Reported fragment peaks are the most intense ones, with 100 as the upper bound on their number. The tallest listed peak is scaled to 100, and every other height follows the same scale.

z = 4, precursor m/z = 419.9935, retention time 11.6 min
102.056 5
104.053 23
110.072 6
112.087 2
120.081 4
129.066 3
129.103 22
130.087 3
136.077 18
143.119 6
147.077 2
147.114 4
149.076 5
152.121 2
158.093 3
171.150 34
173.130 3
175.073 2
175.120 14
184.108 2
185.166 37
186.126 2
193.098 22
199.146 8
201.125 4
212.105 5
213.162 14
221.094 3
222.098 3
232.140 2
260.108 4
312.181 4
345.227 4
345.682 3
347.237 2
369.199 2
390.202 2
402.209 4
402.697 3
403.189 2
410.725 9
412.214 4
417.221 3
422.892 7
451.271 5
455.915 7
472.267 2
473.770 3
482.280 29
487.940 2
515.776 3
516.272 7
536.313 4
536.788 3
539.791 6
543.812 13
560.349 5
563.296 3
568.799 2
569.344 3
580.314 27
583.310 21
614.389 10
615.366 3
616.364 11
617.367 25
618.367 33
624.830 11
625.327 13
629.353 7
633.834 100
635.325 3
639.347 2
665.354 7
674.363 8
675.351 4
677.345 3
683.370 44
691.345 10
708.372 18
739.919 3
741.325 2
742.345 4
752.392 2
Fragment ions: y1 +R at 175.120, y5 at 569.344, y8++ +HTR at 482.280, y9++ +D at 539.791, y10++ +S at 583.310, y11++ +T at 633.834, y11+++ at 422.892, y12++ +V at 683.370, y12+++ at 455.915, b2 +VV at 199.146, y1-NH3 at 158.093, y8-NH3++ at 473.770, y11-H2O++ at 624.830, y11-NH3++ at 625.327, y12-H2O++ at 674.363, a2 at 171.150, internal-VT-CO at 173.130, internal-VI-CO at 185.166, internal-VT at 201.125, internal-VI at 213.162, immonium H at 110.072, immonium R-NH3 at 112.087
Match: VVIVTSDHTRPLPSR (confidence 99%)
Formula: C73H125N23O22 | Theoretical neutral mass: 1675.9370 Da | Error: +4.7 ppm | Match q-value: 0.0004 | Organism: Acididesulfobacillus acetoxydans | Order not shown by the fragments: H8-R10, P11-S14

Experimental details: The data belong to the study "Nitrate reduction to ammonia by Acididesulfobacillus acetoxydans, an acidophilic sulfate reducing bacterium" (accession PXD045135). Material from Acididesulfobacillus acetoxydans was analysed. Sample details: strain: DSM 29876; material: cells; medium: anoxic basal medium with glycerol and yeast extract; time: mid-exponential phase; treatment: nitrate as electron acceptor (20 mM nitrate). Digestion was done with trypsin. MS instrument: Orbitrap Exploris 480 | fragmentation: HCD.